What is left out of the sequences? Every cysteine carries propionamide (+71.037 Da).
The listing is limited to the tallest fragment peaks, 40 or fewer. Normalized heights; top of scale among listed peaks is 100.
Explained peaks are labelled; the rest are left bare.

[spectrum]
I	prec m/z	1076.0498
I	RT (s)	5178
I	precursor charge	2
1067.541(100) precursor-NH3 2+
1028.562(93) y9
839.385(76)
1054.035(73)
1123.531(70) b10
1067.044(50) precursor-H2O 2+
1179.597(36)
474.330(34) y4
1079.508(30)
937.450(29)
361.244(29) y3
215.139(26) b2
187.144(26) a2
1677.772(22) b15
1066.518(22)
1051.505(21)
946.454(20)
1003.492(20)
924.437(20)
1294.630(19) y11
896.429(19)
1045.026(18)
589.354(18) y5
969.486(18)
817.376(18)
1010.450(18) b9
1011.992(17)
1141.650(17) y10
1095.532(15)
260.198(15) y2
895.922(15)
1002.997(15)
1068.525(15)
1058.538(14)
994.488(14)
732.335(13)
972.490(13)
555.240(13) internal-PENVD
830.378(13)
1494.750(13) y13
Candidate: TILSNQTVDIPENVDITLK and a potassium ion in place of a proton (+37.956 Da), position not fixed by the fragments
Conf.: strong
From protein: Large ribosomal subunit protein uL6 (RPL9, P32969) | Residues: 3-21 | Measured neutral mass: 2150.085 Da

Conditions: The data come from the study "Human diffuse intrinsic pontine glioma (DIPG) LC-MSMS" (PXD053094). Sample: Homo sapiens. Recorded for this sample: material: anti-Flag immunoprecipitate from whole-cell lysate; extract: Flag affinity pull-down, SDS-PAGE gel bands. Proteolytic enzyme: trypsin. Instrument: Q Exactive HF; fragmentation: HCD.